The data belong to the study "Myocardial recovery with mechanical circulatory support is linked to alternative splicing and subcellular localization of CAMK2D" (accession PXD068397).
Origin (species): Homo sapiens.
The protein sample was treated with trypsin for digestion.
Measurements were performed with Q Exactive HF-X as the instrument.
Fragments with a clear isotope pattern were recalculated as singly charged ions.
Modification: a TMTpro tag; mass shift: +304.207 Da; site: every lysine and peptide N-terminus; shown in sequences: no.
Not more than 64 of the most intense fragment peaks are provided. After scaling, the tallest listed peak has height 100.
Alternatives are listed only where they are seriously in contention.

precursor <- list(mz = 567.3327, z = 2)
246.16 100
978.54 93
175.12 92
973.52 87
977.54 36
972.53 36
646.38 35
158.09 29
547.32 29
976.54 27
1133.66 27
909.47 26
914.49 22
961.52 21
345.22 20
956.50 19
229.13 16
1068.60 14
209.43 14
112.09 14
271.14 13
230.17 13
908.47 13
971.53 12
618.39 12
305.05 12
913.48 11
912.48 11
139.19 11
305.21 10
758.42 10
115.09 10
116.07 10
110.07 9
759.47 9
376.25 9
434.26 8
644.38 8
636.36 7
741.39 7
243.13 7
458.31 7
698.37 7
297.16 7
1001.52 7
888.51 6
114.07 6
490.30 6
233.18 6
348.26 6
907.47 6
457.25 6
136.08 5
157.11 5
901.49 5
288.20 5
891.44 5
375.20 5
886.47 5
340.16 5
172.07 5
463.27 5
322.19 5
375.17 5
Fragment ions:
112.09  Imm-R-NH3
157.11  y1-H2O
158.09  y1-NH3
175.12  y1
229.13  y2-NH3
246.16  y2
271.14  internal NGV
305.21  tag ion
348.26  a1
375.20  y3
376.25  b1
490.30  b2
547.32  b3
618.39  a4
644.38  y6
646.38  b4
741.39  y7-NH3
758.42  y7
759.47  b5
888.51  b6
1133.66  precursor
Top candidate: ANGVLEAR, very high
Mods: only the fixed ones | Molecular formula: C42[13C]7H85N13[15N]2O15 | Monoisotopic mass: 1132.6525 Da | Mass error: -1.5 ppm | Share of listed intensity explained: 41% | Bond coverage: 7 of 7 | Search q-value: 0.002 | Protein: Choline transporter-like protein 2 (SLC44A2, Q8IWA5) | Position in protein: 211-218 | Taxon: Homo sapiens | Neutral mass: 1132.651 Da | Stretches of unproven order: none